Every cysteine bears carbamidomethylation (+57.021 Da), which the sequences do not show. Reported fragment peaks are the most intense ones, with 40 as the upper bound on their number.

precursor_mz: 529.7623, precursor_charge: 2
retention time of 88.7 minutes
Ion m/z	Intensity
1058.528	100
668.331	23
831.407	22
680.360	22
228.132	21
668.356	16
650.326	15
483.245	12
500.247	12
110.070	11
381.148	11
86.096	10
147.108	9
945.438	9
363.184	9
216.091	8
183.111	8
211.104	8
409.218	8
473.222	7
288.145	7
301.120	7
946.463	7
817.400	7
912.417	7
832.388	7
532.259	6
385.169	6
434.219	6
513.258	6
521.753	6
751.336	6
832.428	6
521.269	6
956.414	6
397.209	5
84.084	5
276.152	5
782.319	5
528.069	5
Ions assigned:
276.152 → y2 +EK
363.184 → y3 +S
434.219 → y4 +A
668.331 → y6 +HP
831.407 → y7 +Y
945.438 → y8 +N
473.222 → y8(2+)
228.132 → b2 +LN
912.417 → b8
513.258 → y5-H2O
650.326 → y6-H2O
211.104 → b2-NH3
385.169 → int PASE
86.096 → imm L/I
110.070 → imm H
Likeliest peptide: LNYHPASEK (prob. 0.99)
Modifications: none; Elemental formula: C47H71N13O15; Calculated monoisotopic mass: 1057.5193 Da; Precursor error: -8.7 ppm; Intensity explained: 36%; Cleavages seen: 7 of 8

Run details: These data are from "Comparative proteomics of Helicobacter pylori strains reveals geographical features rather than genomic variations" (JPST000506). Experimental condition: organism: Helicobacter pylori. Proteins were digested with trypsin.